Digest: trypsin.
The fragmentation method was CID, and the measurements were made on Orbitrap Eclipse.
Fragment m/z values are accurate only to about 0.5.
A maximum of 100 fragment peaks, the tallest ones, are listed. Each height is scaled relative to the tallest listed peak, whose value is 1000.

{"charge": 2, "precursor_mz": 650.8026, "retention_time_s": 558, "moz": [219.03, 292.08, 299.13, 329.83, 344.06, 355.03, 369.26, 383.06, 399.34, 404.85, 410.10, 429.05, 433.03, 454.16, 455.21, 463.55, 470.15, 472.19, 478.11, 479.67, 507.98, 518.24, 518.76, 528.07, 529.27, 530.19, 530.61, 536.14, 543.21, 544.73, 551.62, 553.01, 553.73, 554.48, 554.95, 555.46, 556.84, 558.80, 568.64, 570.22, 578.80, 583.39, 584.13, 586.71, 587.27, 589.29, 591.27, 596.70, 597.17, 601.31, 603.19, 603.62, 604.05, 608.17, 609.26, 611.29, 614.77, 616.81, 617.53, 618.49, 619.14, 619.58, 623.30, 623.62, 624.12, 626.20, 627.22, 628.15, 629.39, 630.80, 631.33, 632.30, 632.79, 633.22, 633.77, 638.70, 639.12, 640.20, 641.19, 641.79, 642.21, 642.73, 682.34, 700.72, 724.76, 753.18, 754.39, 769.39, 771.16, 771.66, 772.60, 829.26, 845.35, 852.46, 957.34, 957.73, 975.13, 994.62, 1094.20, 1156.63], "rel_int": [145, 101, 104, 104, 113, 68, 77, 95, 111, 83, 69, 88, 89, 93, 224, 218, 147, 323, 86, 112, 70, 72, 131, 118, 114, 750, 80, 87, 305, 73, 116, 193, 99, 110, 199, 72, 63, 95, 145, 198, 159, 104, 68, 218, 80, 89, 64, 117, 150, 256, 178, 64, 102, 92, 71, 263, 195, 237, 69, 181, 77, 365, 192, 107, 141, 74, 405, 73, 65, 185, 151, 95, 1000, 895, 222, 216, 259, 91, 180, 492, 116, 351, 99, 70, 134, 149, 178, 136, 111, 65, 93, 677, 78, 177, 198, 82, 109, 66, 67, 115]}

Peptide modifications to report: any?
Modifications to report: none.

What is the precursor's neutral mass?
Computed: 1299.591 Da. Method: (m/z − 1.00728) × 2.

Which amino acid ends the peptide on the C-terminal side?
Arginine, written R.

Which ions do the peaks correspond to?
433.03 = y4; 530.19 = y5 +P; 601.31 = y6 +A; 329.83 = y7++ +G; 829.26 = y9 +GN; 957.34 = y10 +Q; 543.21 = y12++ +GA; 578.80 = y13++ +A; 344.06 = b5; 472.19 = b6 +Q; 584.13 = y6-NH3; 454.16 = b6-H2O; 455.21 = b6-NH3; 626.20 = b8-NH3; 753.18 = b10-H2O; 641.79 = precursor-H2O++

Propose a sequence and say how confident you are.
GSAGAQGNGAPSGNR (confidence 99%)

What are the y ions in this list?
y4, y5, y6, y7, y9, y10, y12 and y13.

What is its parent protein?
Adiponectin receptor protein 1 (Adipor1, Q91VH1), residues 6 to 20.